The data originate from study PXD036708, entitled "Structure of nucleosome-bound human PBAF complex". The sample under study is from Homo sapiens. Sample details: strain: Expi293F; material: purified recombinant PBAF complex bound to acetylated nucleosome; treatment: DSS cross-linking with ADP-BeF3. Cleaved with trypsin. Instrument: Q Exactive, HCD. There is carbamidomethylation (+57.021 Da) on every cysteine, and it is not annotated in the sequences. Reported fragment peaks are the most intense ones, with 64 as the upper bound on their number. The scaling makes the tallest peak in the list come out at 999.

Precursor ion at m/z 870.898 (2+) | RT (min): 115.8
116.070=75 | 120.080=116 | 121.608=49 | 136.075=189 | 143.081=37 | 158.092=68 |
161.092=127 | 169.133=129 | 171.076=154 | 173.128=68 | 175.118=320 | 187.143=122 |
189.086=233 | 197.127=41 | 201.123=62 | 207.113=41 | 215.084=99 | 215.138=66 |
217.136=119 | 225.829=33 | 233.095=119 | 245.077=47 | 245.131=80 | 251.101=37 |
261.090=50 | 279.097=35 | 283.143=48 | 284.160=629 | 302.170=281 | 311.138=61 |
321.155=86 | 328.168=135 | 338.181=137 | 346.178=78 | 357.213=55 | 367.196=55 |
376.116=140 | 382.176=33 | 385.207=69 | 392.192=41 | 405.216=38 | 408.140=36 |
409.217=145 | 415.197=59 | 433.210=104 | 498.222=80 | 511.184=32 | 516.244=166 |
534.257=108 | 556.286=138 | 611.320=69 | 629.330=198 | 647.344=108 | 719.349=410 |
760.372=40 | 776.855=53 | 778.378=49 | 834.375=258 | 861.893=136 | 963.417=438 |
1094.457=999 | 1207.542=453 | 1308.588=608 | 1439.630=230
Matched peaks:
y1: 175.118
y2: 338.181
y3: 409.217
y4: 556.286
y5: 719.349
y6: 834.375
y7: 963.417
y8: 1094.457
y9: 1207.542
y10: 1308.588
y11: 1439.630
y12++: 776.855
b2: 189.086
b3: 302.170
b4: 433.210
b5: 534.257
b6: 647.344
b7: 778.378
y1-NH3: 158.092
y2-NH3: 321.155
y3-NH3: 392.192
b2-H2O: 171.076
b3-H2O: 284.160
b4-H2O: 415.197
b5-H2O: 516.244
b6-H2O: 629.330
b7-H2O: 760.372
a2: 161.092
a4: 405.216
precursor-H2O++: 861.893
int(SL-CO): 173.128
int(TI-CO): 187.143
int(TI-H2O): 197.127
int(SL): 201.123
int(MT-H2O): 215.084
int(TI): 215.138
int(LM-CO): 217.136
int(MT): 233.095
int(ED): 245.077
int(LM): 245.131
int(DY-CO): 251.101
int(ME): 261.090
int(DY): 279.097
int(YF-CO): 283.143
int(YF): 311.138
int(LMT-H2O): 328.168
int(LMT): 346.178
int(MED): 376.116
int(YFA): 382.176
int(EDY): 408.140
imm. F: 120.080
imm. Y: 136.075
Candidate: TSLMTIMEDYFAYR
Chance of being right: 99%
Matched intensity: 92%; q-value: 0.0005; Source protein: SWI/SNF-related matrix-associated actin-dependent regulator of chromatin subfamily A member 4 (SMARCA4, P51532); Position in protein: 1106-1119; Organism: Homo sapiens; Neutral mass: 1739.781 Da; Termini: one end was not made by the enzyme